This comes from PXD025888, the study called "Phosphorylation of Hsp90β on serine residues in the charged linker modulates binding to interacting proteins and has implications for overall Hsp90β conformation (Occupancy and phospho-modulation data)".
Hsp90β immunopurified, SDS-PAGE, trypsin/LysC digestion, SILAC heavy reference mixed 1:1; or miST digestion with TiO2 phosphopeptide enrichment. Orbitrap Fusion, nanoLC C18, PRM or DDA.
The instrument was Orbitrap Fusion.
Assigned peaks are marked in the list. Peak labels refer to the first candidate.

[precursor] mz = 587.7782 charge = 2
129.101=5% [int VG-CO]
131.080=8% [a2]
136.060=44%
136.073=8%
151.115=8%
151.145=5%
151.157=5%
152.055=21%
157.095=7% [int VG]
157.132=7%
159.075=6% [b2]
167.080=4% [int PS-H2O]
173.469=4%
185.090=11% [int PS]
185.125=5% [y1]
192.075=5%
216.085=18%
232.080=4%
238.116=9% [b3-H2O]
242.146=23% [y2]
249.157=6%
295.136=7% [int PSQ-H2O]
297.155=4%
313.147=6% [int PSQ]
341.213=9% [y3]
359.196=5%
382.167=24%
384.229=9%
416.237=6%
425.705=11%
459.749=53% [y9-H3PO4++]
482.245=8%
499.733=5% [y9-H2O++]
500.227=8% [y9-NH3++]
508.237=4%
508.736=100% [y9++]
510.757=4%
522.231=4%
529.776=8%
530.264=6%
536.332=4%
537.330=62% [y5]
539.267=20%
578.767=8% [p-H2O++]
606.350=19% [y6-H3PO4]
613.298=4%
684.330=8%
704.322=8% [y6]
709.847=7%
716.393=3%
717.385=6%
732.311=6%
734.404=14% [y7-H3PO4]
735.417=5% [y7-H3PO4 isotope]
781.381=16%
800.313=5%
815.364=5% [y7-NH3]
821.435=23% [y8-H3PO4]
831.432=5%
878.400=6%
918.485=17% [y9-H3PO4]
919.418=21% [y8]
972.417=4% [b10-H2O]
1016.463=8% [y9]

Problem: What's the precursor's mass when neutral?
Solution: The expression (m/z − 1.00728) × 2 evaluates to 1173.542 Da.

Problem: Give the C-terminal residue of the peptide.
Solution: The residue is arginine (R).

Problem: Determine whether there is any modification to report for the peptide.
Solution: Yes, this peptide carries phosphorylation on S6 and a heavy SILAC label on R11.

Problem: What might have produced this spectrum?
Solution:
1. GTPSQS(ph)PVVGR(+10), probability 99%

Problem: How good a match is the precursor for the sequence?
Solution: The error is 0.0 ppm relative to the theoretical m/z of 587.7782.

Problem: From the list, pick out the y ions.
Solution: y1, y2, y3, y5, y6, y8 and y9.